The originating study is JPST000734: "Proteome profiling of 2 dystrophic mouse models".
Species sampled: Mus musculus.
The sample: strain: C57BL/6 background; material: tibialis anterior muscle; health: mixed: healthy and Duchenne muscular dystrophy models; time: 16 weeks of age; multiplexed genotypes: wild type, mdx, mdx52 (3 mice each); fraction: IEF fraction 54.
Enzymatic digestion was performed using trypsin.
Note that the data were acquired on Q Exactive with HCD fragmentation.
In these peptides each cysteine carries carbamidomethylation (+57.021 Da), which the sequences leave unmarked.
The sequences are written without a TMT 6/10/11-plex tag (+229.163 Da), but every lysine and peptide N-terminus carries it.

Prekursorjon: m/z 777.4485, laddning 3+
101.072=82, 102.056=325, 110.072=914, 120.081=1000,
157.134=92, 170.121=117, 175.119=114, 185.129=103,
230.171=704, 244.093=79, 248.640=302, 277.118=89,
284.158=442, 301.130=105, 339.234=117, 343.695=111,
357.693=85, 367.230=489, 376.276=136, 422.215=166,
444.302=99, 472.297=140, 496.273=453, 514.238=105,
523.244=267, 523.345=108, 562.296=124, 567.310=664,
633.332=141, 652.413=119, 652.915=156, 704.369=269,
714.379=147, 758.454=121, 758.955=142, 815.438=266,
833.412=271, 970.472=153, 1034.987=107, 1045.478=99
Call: unidentified